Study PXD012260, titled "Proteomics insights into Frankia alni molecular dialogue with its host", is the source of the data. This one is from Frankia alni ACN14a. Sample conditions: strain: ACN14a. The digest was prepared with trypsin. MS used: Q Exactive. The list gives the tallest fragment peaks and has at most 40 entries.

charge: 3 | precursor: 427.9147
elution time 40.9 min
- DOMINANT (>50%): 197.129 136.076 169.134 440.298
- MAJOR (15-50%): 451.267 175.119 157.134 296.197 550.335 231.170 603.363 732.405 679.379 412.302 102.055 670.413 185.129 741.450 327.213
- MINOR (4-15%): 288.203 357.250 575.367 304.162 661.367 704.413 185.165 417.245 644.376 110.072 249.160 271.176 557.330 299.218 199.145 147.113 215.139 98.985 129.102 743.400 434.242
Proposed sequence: RAVLYEVYLR (confidence 0.99)
PTMs: none
Intensity explained: 52%
Bond coverage: 7 of 9
Protein: Alpha-1,4-glucosidase (aglA, Q0RPN5)
Peak assignments:
* 102.055 = Imm-E
* 136.076 = Imm-Y
* 175.119 = y1
* 271.176 = y2-NH3
* 288.203 = y2
* 299.218 = a3
* 327.213 = b3
* 412.302 = a4
* 434.242 = y3-NH3
* 440.298 = b4
* 451.267 = y3
* 550.335 = y4
* 575.367 = a5
* 603.363 = b5
* 661.367 = y5-H2O
* 679.379 = y5
* 704.413 = a6
* 732.405 = b6